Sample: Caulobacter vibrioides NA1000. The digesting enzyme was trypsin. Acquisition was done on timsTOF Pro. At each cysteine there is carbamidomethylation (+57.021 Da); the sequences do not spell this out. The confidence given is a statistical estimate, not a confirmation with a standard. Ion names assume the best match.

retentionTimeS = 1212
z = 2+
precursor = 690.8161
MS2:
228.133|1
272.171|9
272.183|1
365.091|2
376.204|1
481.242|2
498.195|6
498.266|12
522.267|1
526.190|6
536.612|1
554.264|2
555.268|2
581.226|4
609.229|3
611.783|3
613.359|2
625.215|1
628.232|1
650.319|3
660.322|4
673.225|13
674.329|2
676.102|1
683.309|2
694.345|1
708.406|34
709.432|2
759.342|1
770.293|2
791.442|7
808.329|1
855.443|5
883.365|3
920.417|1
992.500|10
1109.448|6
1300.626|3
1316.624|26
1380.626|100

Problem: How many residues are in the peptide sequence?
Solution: It has 12 residues.

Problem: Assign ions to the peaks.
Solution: 272.171 = y2, 481.242 = y4-NH3, 498.195 = a5, 498.266 = y4, 522.267 = y9-CH4SO++, 526.190 = b5, 554.264 = y9++, 609.229 = b6-CH4SO, 611.783 = y10++, 673.225 = b6, 708.406 = y6, 770.293 = b7, 791.442 = y7-CH4SO, 855.443 = y7, 883.365 = b8, 992.500 = y8, 1109.448 = b10, 1380.626 = precursor

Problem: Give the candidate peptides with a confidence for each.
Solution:
1. SADDHM[+15.9949]PLPEPR (confidence 99%)